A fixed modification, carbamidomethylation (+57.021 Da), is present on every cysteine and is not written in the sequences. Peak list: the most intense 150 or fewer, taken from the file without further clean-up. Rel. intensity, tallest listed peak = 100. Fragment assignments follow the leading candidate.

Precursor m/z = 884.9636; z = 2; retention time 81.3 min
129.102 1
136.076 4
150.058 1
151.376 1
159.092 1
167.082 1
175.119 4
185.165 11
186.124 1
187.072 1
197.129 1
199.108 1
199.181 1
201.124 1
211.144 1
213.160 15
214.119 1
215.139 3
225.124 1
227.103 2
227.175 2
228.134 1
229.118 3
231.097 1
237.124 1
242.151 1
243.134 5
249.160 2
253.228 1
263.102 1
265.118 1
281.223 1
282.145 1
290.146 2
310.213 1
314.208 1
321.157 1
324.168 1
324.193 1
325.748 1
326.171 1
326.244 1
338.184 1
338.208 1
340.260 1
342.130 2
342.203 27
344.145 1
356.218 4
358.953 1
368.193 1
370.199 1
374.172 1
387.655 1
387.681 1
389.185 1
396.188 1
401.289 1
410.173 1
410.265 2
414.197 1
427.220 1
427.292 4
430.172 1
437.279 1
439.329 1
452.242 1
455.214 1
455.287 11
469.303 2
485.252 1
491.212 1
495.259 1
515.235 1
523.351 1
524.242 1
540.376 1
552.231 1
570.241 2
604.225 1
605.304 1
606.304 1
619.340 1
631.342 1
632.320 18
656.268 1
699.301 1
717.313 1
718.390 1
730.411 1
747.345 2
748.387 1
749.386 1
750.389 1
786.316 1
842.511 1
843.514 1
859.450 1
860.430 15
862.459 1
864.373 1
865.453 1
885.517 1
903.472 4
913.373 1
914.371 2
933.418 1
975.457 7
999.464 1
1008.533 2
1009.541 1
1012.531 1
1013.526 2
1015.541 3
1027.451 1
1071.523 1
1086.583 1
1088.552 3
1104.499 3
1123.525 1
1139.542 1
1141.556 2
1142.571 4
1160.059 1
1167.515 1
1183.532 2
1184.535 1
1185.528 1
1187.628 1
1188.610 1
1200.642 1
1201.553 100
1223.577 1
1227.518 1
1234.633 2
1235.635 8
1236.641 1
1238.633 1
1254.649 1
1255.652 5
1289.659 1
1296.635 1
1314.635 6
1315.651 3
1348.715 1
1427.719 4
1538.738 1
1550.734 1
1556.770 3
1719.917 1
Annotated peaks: y1 (175.119), y2 (338.184), y3 (485.252), y4 (632.320), y5 (747.345), y6 (860.430), y7 (975.457), y8 (1104.499), y9 (1201.553), y10 (1314.635), y11 (1427.719), y12 (1556.770), b2 (213.160), b3 (342.203), b4 (455.287), y2-NH3 (321.157), y9-H2O (1183.532), y10-H2O (1296.635), b3-H2O (324.193), b4-H2O (437.279), a2 (185.165), a3 (314.208), a4 (427.292), internal PE-CO (199.108), internal LI-CO (199.181), internal VE-CO (201.124), internal IP (211.144), internal EL-CO (215.139), internal EL-H2O (225.124), internal PE (227.103), internal LI (227.175), internal VE (229.118), internal EL (243.134), internal DF (263.102), internal ELI-H2O (338.208), internal PED (342.130), internal DID (344.145), internal ELI (356.218), internal DFF (410.173), internal IPED (455.214), internal DIDF (491.212), internal PEDID (570.241), internal PEDIDF (717.313), Imm-Y (136.076), y9-H2O 13C (1184.535)
Call: LVELIPEDIDFFYR (confident, 99%)
Mods: none
Precursor mass error: +2.4 ppm
Bonds covered: 12 of 13
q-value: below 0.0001
Protein: Transcription elongation factor GreA (greA, A0A0B7GV08)
Position in protein: 195-208
Neutral mass: 1767.913 Da

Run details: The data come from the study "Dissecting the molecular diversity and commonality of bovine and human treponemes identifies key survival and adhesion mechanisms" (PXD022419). Conditions of this sample: organism: Treponema phagedenis; material: cell pellet. Digestion protease: trypsin. These spectra were measured on Q Exactive.